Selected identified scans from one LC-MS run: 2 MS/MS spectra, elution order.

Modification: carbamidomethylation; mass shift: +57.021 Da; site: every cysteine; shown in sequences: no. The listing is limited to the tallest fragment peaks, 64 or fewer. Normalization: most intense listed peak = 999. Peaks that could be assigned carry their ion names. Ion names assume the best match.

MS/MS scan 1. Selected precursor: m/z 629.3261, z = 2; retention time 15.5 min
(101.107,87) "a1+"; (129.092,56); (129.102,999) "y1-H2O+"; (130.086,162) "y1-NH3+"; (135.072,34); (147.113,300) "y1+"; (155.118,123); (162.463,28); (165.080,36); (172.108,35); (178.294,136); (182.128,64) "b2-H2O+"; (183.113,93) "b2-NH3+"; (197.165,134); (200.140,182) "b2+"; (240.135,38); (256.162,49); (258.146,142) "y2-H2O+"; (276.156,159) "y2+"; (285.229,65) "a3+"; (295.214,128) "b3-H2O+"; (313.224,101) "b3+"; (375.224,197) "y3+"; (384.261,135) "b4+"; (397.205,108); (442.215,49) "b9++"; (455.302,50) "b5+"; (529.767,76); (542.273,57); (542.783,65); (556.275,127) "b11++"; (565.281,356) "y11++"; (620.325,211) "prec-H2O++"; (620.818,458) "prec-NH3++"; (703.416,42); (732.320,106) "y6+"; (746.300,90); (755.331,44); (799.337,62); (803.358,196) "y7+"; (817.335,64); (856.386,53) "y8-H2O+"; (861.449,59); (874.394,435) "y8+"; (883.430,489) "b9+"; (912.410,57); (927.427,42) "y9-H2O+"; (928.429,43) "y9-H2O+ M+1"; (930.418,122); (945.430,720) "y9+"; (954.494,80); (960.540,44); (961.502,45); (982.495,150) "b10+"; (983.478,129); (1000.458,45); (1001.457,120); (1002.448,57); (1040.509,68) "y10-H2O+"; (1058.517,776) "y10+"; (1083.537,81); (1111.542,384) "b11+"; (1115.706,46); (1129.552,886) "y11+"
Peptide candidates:
1) KALAAAGYDVEK plus a sodium ion in place of a proton (+21.982 Da), site not determined [0.90]

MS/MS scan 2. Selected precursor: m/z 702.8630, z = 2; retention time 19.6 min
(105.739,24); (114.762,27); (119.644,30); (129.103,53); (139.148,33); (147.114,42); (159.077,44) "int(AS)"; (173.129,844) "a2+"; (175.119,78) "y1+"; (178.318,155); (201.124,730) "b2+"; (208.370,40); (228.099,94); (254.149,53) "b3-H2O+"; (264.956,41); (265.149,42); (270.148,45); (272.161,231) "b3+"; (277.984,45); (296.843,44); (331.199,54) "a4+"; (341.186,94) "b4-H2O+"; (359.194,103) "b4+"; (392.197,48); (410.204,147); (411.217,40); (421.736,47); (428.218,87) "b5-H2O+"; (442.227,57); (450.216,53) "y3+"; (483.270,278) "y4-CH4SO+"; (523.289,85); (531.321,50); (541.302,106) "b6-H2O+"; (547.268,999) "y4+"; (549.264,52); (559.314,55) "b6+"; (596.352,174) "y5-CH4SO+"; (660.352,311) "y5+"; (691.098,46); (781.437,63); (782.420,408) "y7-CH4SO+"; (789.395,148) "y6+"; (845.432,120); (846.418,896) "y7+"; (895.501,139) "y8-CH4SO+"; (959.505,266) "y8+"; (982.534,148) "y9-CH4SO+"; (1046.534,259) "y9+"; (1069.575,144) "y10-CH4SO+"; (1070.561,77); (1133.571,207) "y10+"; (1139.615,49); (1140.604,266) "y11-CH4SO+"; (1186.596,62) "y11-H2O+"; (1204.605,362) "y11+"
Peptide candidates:
1) TVASSLGQ(deam)IPM(ox)QR [0.99]

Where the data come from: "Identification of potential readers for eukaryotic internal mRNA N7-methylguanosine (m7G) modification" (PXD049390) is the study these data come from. Sample from Homo sapiens. The sample: strain: HepG2; material: cell lysate; extract: biotinylated RNA probe streptavidin pull-down; fraction: gel band 06. Proteins were proteolysed with trypsin. Mass spectrometer used: Orbitrap Fusion Lumos.